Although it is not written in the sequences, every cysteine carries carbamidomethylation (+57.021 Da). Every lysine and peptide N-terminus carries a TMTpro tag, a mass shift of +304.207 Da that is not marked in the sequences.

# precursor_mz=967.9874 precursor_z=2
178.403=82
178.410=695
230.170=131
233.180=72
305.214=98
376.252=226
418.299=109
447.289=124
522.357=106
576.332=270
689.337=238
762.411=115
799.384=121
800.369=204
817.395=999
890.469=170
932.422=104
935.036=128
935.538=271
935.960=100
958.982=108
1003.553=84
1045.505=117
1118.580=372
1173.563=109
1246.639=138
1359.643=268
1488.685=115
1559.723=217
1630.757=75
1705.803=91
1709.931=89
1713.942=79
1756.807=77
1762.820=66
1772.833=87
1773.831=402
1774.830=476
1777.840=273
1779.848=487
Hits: {"AAEWQLDQPSWSGR": "99%"}
Theoretical neutral mass: 1933.9607 Da | Precursor mass error: -0.2 ppm | Share of listed intensity explained: 52% | Backbone bonds with an ion: 8 of 13 | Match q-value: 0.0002 | Protein: Adaptin ear-binding coat-associated protein 2 (NECAP2, Q9NVZ3) | Residues: 32-45 | Organism: Homo sapiens | Observed mass: 1933.960 Da | Stretches of unproven order: P9-R14
Marked peaks:
305.21	whole tag
376.25	b1
447.29	b2
576.33	b3
689.34	y6
762.41	b4
799.38	y7-H2O
800.37	y7-NH3
817.40	y7
890.47	b5
932.42	y8
958.98	parent-H2O^2+
1003.55	b6
1045.51	y9
1118.58	b7
1173.56	y10
1246.64	b8
1359.64	y11
1488.69	y12
1559.72	y13

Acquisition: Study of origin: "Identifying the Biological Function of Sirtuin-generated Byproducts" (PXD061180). Sample: Homo sapiens. Conditions of this sample: strain: HCT116; material: cell lysate; extract: soluble fraction after 48-58 °C heat gradient; multiplexed treatments: water control, O-acetyl-ADP-ribose, ADP-ribose, nicotinamide, NAD, AMP (1 mM each). Digest: trypsin. Acquired on Orbitrap Fusion Lumos with HCD.